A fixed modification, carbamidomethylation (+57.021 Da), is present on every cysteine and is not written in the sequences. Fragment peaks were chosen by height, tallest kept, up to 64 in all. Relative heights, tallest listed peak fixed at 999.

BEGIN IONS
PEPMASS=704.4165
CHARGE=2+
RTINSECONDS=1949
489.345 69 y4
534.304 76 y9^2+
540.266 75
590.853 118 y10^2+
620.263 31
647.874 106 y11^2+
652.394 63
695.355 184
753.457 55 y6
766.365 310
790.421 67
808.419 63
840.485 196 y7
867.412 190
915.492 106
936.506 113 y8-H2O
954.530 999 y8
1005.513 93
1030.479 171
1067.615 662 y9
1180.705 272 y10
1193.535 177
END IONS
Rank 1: LNLINSTYKTLK (almost certain, 99%)
Modifications: none; Precursor error: +3.6 ppm; Intensity explained: 64%; Cleavages seen: 7 of 11; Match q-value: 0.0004; Precursor neutral mass: 1406.818 Da

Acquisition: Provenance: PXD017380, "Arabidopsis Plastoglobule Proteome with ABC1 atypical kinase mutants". Biological source: Arabidopsis thaliana. Experimental condition: strain: Col-0; time: 2.5 weeks growth; medium: soil, 16 hour photoperiod. Protease for the digest: trypsin. Data were collected on Q Exactive.